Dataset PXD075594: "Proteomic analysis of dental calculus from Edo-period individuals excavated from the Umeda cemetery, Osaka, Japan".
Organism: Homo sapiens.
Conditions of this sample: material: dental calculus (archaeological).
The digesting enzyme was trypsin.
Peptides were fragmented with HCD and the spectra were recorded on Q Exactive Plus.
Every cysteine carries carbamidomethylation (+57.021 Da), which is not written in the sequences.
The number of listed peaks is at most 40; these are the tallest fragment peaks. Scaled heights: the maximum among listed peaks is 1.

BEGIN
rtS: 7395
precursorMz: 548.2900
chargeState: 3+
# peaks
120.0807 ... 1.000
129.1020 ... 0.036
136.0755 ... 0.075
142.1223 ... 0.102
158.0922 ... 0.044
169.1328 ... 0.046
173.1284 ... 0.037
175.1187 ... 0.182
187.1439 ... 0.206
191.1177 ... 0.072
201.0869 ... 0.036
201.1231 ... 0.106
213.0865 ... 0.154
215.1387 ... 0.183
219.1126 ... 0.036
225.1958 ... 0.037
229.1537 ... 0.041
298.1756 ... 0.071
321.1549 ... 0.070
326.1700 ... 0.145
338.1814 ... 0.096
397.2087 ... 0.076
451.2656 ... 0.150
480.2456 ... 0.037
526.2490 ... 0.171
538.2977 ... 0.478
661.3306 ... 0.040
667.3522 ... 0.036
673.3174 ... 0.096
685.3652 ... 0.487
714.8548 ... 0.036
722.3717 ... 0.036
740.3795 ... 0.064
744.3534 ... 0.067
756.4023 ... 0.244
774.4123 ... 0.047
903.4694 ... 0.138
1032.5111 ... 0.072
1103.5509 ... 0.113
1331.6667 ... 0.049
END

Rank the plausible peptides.
ITPN(deam)LAEFAFSLYR (fairly high, 95%)

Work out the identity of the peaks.
immonium F (120.08), y5+ (685.37), y4+ (538.30), y6+ (756.40), a2+ (187.14), b2+ (215.14), y1+ (175.12), int(PN(deam)LAE) (526.25), int(PN(deam)) (213.09), y3+ (451.27), int(PN(deam)L) (326.17), y7+ (903.47), y9+ (1103.55), int(SL) (201.12), int(PN(deam)LAEF) (673.32), y2+ (338.18), int(PN(deam)LA) (397.21), immonium Y (136.08), y8+ (1032.51), int(FA-CO) (191.12), y2-NH3+ (321.15), b7+ (740.38), y11+ (1331.67), y1-NH3+ (158.09), int(SL-CO) (173.13), int(FA) (219.11), int(AE) (201.09), y5-H2O+ (667.35), b7-H2O+ (722.37), y12++ (714.85)